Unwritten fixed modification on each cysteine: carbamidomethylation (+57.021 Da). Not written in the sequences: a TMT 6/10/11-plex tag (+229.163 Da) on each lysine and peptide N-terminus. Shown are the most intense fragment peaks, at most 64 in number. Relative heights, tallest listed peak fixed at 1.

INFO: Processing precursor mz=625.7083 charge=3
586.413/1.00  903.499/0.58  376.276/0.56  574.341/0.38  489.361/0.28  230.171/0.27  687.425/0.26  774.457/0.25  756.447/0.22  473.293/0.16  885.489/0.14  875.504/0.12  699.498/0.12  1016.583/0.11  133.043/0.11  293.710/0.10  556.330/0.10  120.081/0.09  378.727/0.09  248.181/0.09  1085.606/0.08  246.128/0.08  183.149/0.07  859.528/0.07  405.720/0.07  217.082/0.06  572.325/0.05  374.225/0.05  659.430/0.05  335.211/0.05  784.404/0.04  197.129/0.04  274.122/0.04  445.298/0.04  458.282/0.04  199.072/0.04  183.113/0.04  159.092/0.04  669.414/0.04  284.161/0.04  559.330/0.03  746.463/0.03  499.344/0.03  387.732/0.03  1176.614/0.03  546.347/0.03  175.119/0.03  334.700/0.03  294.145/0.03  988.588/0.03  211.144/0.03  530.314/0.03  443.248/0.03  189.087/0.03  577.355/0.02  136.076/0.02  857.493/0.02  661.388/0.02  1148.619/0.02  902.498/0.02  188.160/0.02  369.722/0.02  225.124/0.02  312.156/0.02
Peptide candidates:
- GSVTLSEICLPLK (confidence 0.99)
Mods: only the fixed ones; Molecular formula: C78[13C]8H149N17[15N]2O24S; Monoisotopic mass: 1874.0953 Da; Mass error: +4.2 ppm; Explained intensity: 83%; Cleavages seen: 12 of 12; From protein: Anillin (Anln, Q8K298); Position in protein: 799-811; Protein's organism: Mus musculus; Neutral mass: 1874.103 Da
Annotated peaks: y3 586.413, b7 903.499, y1 376.276, b4 574.341, y2 489.361, intact tag 230.171, b5 687.425, b6 774.457, b6-H2O 756.447, b3 473.293, b7-H2O 885.489, a7 875.504, y4 699.498, b8 1016.583, imm C(cam) 133.043, y3^2+ 293.710, b4-H2O 556.330, internal IC-CO 246.128, internal LP-CO 183.149, y5 859.528, internal SE 217.082, b2 374.225, a5 659.430, internal IC 274.122, a3 445.298, internal SE-H2O 199.072, b5-H2O 669.414, a6 746.463, b9 1176.614, a4 546.347, a8 988.588, internal LP 211.144, y12^3+ 530.314, internal LSEI 443.248, internal SE-CO 189.087, a9 1148.619

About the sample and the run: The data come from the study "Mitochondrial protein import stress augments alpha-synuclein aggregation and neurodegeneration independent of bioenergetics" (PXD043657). Species of origin: Mus musculus. Conditions of this sample: material: spinal cord, Triton X-100 insoluble fraction; extract: 0.5% Triton X-100 insoluble fraction. Digestion of the proteins employed trypsin. Run on Orbitrap Fusion Lumos.